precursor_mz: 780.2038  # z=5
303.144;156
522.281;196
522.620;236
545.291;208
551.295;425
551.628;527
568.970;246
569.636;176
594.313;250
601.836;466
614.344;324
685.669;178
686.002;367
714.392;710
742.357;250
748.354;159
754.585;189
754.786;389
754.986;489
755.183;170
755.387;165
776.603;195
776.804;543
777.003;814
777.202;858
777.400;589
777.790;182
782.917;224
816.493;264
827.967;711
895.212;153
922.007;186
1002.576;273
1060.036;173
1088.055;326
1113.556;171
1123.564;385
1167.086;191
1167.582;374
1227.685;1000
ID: YRPASSRSALIPQHSAGC[Carbamidomethyl]DSTPTTKPQWSLELARK
Chance of being right: 0.90
Modifications: carbamidomethylation on C18 | Monoisotopic mass: 3895.9752 Da | Bond coverage: 11 of 34 | Source protein: Transcription initiation factor TFIID subunit 2 (TAF2, Q6P1X5) | Protein's organism: Homo sapiens | Measured neutral mass: 3895.983 Da | Residues the ladder does not order: Y1-L10, P12-Q13, G17-D19, S20-T21, P22-K25, P26-Q27, S29-K35
Peak identities: 1227.685 is y10+, 777.202 is parent-NH3^5 2nd isotope, 777.003 is parent-NH3^5 isotope, 827.967 is y14++, 714.392 is b13++, 777.400 is parent-NH3^5 3rd isotope, 776.804 is parent-NH3^5, 551.628 is b15+++ isotope, 601.836 is b11++, 551.295 is b15+++, 1123.564 is y20++, 1167.582 is y21++ isotope, 686.002 is b19+++ isotope, 1088.055 is y19++, 614.344 is y10++, 1002.576 is y8+, 816.493 is y7+, 522.620 is b14+++ isotope, 782.917 is b14++, 545.291 is b10++, 522.281 is b14+++, 776.603 is parent-H2O^5, 1167.086 is y21++, 922.007 is y16++, 685.669 is b19+++, 748.354 is b21+++, 303.144 is b2-NH3+

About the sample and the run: The sample analysed here came from Homo sapiens. Recorded for this sample: strain: U2OS; treatment: untreated; time: 0 h; extract: His10-SUMO-2 conjugate purification (denaturing). Protease for the digest: trypsin. Peptide fragmentation: HCD.